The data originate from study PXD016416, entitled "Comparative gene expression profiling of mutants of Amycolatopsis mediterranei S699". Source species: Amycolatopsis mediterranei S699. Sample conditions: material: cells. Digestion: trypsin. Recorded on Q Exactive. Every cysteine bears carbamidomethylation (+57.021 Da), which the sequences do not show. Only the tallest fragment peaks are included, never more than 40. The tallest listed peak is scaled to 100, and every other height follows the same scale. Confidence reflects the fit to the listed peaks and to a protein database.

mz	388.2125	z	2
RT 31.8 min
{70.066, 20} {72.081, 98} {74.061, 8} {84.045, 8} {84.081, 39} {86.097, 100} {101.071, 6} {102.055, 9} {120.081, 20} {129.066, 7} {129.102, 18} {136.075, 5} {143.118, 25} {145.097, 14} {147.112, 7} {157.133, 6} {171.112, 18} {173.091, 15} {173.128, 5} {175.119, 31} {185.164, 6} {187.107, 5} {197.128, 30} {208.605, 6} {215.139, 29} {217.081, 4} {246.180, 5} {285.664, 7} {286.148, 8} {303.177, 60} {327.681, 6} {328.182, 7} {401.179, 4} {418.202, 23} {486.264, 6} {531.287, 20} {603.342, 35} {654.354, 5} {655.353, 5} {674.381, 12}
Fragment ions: 72.081 V immonium, 74.061 a_1, 84.045 E-H2O immonium, 84.081 K-NH3 immonium, 86.097 L/I immonium, 102.055 E immonium, 129.102 y_1-H2O, 145.097 a_2, 147.112 y_1, 173.091 b_2, 246.180 y_2
Match: TALEDVK
Certainty: near certain
Formula: C33H58N8O13
Measured neutral mass: 774.410 Da
Order not fixed by the main ion series: T1-A2, L3-D5